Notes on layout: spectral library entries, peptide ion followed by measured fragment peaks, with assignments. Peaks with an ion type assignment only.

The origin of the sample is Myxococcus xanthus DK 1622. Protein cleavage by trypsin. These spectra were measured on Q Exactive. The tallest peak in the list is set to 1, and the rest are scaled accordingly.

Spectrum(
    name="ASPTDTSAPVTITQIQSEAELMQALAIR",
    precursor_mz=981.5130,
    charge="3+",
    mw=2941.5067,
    mz=[1572.840,1459.765,1442.740,1331.698,1244.658,1141.590,1123.558,1115.626,1044.589,1010.495,927.438,915.542,802.462,731.320,713.310,671.422,660.286,642.271,640.365,573.246,555.238,543.360,512.308,472.322,415.182,411.263,359.240,342.208,314.135,298.177,296.125,288.204,288.120,286.137,280.166,260.106,243.132,242.149,230.114,228.135,217.081,215.139,212.103],
    RelativeIntensity=[0.229,0.493,0.243,0.690,0.312,0.081,0.139,0.642,0.492,0.090,0.076,0.548,0.801,0.550,0.421,0.578,0.058,0.086,0.216,0.292,0.273,0.400,0.087,0.340,0.251,0.064,1.000,0.050,0.352,0.277,0.078,0.435,0.074,0.049,0.073,0.057,0.048,0.203,0.390,0.067,0.088,0.090,0.054],
    ann=["y14+","y13+","y13-NH3+","y12+","y11+","b12+","b12-H2O+","y10+","y9+","b11-H2O+","b10+","y8+","y7+","b8+","b8-H2O+","y6+","b7+","b7-H2O+","internal PVTITQ","b6+","b6-H2O+","y5+","internal PVTIT","y4+","internal PTDT","internal PVTI","y3+","y3-NH3+","internal PTD","internal PVT","internal PTD-H2O","y2+","internal SEA","internal SPT","internal PVT-H2O","internal MQ","internal EL","internal QI","internal TQ","a3+","internal TD","internal TI","internal TQ-H2O"]
)
Match probability: 99%

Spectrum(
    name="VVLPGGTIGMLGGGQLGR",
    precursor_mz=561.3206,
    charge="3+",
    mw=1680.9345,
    mz=[945.492,794.479,757.430,685.863,644.347,624.371,587.326,530.304,483.256,426.233,345.224,313.150,312.228,232.140,212.103,199.144,175.119,171.149],
    RelativeIntensity=[0.169,0.077,0.190,0.059,1.000,0.051,0.212,0.073,0.067,0.077,0.083,0.097,0.057,0.088,0.109,0.407,0.153,0.309],
    ann=["y10+","b9+","y8+","y15++","y7+","b7+","y6+","y5+","internal PGGTIG","internal PGGTI","y3+","internal PGGT","b3+","y2+","internal PGG","b2+","y1+","a2+"]
)
Match probability: 99%

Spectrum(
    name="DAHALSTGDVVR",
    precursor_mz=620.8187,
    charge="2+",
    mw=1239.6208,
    mz=[917.505,868.373,846.467,733.385,646.352,612.302,611.816,577.272,545.305,527.786,518.781,508.250,480.259,409.222,395.167,373.255,367.173,324.130,306.119,280.141,209.103,181.109,175.119,159.077,158.092,110.072,86.097],
    RelativeIntensity=[0.781,0.023,0.674,0.557,0.153,0.026,0.030,0.023,0.091,0.417,0.069,0.147,0.034,0.063,0.500,0.247,0.089,0.856,0.202,0.061,0.401,0.071,0.538,0.085,0.023,1.000,0.305],
    ann=["y9+","b9+","y8+","y7+","y6+","prec-NH3++","prec-H2O++","b6-H2O+","y5+","y10++","y10-H2O++","b5+","a5+","internal HALS","b4+","y3+","a4+","b3+","b3-H2O+","internal AHA","internal AH","internal AH-CO","y1+","a2+","y1-NH3+","immonium H","immonium L/I"]
)
Match probability: 99%